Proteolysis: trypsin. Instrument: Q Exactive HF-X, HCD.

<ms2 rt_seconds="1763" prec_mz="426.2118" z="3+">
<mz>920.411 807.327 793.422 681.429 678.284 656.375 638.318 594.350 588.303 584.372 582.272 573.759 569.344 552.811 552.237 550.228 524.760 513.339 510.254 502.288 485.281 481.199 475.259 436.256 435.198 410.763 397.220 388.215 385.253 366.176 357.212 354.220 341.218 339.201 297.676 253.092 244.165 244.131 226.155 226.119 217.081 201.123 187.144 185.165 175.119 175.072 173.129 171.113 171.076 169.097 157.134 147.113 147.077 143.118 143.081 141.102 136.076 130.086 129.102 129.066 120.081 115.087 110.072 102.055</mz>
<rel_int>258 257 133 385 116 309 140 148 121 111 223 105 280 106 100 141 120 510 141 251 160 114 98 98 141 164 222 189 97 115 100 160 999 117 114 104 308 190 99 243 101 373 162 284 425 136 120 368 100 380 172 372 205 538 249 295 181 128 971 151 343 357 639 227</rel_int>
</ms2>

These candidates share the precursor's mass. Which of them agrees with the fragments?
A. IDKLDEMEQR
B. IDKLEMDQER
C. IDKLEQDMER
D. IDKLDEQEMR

Option C.

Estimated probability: 0.99
Assignments: 175.119 -> y1 | 435.198 -> y3 | 550.228 -> y4 | 678.284 -> y5 | 807.327 -> y6 | 920.411 -> y7 | 524.760 -> y8 2+ | 582.272 -> y9 2+ | 357.212 -> b3 | 573.759 -> y9-NH3 2+ | 339.201 -> b3-H2O | 201.123 -> a2 | 102.055 -> imm(E)
Likely co-fragmented peptide: VAPAPAVVK [z=2] - 147.113 -> y1 | 171.113 -> b2 | 436.256 -> b5 | 513.339 -> y5 | 584.372 -> y6 | 681.429 -> y7